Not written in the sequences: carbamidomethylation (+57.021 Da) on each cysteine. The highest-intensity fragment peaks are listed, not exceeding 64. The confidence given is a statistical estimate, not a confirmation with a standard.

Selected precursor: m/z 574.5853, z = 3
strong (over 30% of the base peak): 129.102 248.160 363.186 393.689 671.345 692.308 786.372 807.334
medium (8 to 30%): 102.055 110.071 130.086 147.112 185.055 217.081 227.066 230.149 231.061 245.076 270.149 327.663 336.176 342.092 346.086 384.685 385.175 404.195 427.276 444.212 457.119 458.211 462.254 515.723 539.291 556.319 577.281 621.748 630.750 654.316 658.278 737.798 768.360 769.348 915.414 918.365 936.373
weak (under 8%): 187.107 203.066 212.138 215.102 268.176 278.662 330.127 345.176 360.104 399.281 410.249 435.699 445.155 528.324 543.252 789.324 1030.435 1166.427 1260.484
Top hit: KRAAEDDEDDDVDTK
Match probability: 0.99
Molecular formula: C67H108N20O33; Monoisotopic mass: 1720.7388 Da; Precursor mass error: -2.7 ppm; Matched intensity: 92%; Bonds covered: 11 of 14; Taxon: Homo sapiens
Assigned peaks:
  102.055 immonium E
  129.102 y1-H2O
  130.086 y1-NH3
  147.112 y1
  187.107 int(DV-CO)
  203.066 int(DD-CO)
  215.102 int(DV)
  217.081 int(DT)
  227.066 int(ED-H2O)
  230.149 y2-H2O
  231.061 int(DD)
  245.076 int(ED)
  248.160 y2
  268.176 b2-NH3
  270.149 b5-NH3²⁺
  278.662 b5²⁺
  327.663 b6-NH3²⁺
  330.127 int(DDV)
  336.176 b6²⁺
  342.092 int(EDD-H2O)
  345.176 y3-H2O
  346.086 int(DDD)
  360.104 int(EDD)
  363.186 y3
  384.685 b7-H2O²⁺
  385.175 b7-NH3²⁺
  393.689 b7²⁺
  399.281 a4
  410.249 b4-NH3
  427.276 b4
  445.155 int(DDDV)
  458.211 b8²⁺
  462.254 y4
  515.723 b9²⁺
  528.324 a5
  539.291 b5-NH3
  556.319 b5
  577.281 y5
  621.748 b11-H2O²⁺
  630.750 b11²⁺
  654.316 b6-NH3
  671.345 b6
  692.308 y6
  737.798 b13²⁺
  768.360 b7-H2O
  769.348 b7-NH3
  786.372 b7
  789.324 y7-H2O
  807.334 y7
  915.414 b8
  918.365 y8-H2O
  936.373 y8
  1030.435 b9
  1166.427 y10
  1260.484 b11

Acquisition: Biological source: Homo sapiens. Experimental condition: strain: HEK293; material: cells; extract: total proteome; method: SILAC labelling; fraction: 03. Fragmented by HCD.